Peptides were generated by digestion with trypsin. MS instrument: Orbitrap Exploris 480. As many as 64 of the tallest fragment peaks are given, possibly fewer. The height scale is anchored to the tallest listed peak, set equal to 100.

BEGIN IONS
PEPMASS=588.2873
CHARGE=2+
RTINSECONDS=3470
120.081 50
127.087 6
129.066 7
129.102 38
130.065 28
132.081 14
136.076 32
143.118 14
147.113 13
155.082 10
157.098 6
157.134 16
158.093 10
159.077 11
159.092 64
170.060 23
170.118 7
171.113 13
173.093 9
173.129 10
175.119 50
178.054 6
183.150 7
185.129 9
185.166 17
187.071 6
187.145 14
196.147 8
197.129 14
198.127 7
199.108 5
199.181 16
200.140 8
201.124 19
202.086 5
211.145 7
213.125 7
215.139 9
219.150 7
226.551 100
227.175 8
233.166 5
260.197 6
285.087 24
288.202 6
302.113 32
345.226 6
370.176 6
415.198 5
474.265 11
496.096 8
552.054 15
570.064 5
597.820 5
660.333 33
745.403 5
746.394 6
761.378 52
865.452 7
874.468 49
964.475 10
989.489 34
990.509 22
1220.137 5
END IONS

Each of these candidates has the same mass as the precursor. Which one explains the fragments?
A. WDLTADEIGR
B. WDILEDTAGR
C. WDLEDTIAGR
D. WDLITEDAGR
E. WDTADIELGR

Candidate A: WDLTADEIGR. Ion matches (b and y): 9 for A, 6 for B, 6 for C, 6 for D and 6 for E.

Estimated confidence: very strong
Labelled peaks:
  158.093 y1-NH3+
  159.092 imm(W)
  175.119 y1+
  302.113 b2+
  345.226 y3+
  415.198 b3+
  474.265 y4+
  660.333 y6+
  761.378 y7+
  874.468 y8+
  989.489 y9+